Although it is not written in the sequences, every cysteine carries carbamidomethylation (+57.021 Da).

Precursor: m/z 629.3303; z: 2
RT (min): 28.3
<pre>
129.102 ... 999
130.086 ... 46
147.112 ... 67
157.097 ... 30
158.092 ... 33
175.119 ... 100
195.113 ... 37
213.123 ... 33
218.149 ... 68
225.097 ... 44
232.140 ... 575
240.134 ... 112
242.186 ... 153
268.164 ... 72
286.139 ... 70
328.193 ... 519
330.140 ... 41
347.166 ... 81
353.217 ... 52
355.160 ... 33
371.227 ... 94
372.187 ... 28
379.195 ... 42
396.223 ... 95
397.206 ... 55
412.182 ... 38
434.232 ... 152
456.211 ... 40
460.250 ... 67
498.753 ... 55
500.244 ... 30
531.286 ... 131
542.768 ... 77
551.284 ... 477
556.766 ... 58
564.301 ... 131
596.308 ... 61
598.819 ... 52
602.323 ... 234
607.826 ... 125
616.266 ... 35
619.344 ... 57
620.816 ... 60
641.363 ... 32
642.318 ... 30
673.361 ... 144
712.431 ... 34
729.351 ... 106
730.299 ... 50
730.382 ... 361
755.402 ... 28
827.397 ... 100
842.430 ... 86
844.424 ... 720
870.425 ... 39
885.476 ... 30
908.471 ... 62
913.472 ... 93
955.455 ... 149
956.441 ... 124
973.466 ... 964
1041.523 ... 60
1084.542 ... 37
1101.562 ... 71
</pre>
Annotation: 175.119 [y1]; 232.140 [y2]; 347.166 [y3]; 460.250 [y4]; 531.286 [y5]; 602.323 [y6]; 673.361 [y7]; 730.382 [y8]; 844.424 [y9]; 973.466 [y10]; 1101.562 [y11]; 551.284 [y11²⁺]; 157.097 [b1]; 158.092 [y1-NH3]; 330.140 [y3-NH3]; 827.397 [y9-NH3]; 955.455 [y10-H2O]; 956.441 [y10-NH3]; 1084.542 [y11-NH3]; 542.768 [y11-NH3²⁺]; 268.164 [b2-NH3]; 396.223 [b3-H2O]; 397.206 [b3-NH3]; 129.102 [a1]; 620.816 [parent-NH3²⁺]; 286.139 [int LDG]; 372.187 [int KEN]
Possible peptides:
#1 [Carbamyl]-IKENGAAALDGR | confident, 99%
Modifications: carbamylation on the N-terminus | Formula: C51H88N18O19 | Calculated mass: 1256.6473 Da | Error: -1.0 ppm | Matched intensity: 68% | Bond coverage: 11 of 11 | Protein's organism: Homo sapiens | Measured neutral mass: 1256.646 Da

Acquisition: Sample organism: Homo sapiens. The sample: clinical group: histologically normal; time: fetal; material: testis; extract: basic reversed-phase peptide fractionation; method: basic reversed-phase fractionation, LTQ Orbitrap Elite; fraction: 10. Digestion protease: trypsin. Fragmentation type: HCD.